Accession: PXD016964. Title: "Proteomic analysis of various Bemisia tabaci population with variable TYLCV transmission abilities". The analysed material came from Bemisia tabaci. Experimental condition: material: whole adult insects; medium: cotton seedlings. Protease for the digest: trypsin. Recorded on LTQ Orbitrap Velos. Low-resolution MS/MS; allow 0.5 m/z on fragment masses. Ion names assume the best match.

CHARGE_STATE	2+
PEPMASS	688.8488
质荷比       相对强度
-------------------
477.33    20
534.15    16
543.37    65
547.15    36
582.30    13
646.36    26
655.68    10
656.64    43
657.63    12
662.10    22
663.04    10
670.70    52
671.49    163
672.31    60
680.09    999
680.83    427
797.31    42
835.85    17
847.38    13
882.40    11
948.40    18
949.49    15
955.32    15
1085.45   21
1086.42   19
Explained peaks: [(477.33, "y4+"), (1085.45, "y10+"), (543.37, "y10++"), (671.49, "y6-H2O+"), (882.40, "b8-H2O+"), (680.09, "p-H2O++"), (680.83, "p-NH3++")]
Peptide: QYHTTGLVWSGK, 90%
Mods: none | Molecular formula: C63H93N17O18 | Precursor mass error: -3.9 ppm | Intensity explained: 79% | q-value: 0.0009 | From protein: Adenylyl cyclase-associated protein (BEMITA_LOCUS1796, A0A9P0A2S8) | Species: Bemisia tabaci | Residues the ladder does not order: Q1-Y2, H3-V8, W9-K12